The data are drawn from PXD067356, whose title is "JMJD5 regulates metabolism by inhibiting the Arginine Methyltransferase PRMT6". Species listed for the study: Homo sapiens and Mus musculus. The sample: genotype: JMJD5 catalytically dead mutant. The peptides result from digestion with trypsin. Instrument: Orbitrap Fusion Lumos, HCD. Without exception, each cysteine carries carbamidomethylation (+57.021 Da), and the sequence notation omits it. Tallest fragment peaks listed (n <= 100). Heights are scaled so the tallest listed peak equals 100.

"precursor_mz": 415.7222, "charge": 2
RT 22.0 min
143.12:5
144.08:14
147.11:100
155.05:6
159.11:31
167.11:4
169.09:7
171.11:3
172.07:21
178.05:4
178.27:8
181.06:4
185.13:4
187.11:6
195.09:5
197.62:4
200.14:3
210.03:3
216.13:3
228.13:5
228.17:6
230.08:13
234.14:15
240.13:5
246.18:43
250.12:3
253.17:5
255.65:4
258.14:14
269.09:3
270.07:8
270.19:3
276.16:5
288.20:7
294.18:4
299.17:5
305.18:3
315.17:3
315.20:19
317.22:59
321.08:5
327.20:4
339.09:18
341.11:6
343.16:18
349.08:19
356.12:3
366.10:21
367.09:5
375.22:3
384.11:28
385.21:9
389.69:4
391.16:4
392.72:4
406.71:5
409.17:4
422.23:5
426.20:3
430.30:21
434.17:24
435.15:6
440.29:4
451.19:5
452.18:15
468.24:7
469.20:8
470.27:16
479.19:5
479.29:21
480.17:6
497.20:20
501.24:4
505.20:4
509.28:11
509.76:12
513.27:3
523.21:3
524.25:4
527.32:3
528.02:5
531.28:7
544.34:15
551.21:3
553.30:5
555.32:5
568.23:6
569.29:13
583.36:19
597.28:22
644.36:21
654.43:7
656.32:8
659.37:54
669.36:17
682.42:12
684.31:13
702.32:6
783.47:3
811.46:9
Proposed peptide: [+43.0058]-QDNIAVK
Confidence in the match: 70%
Measured neutral mass: 829.430 Da
Peak identities:
a1: 144.08
y1: 147.11
b1: 172.07
y2-H2O: 228.17
y2: 246.18
b2-H2O: 269.09
b2-NH3: 270.07
int NIA: 299.17
y3: 317.22
int DNI: 343.16
b3-NH3: 384.11
y4: 430.30
b4-NH3: 497.20
y5-NH3: 527.32
y5: 544.34
b5-NH3: 568.23
y6: 659.37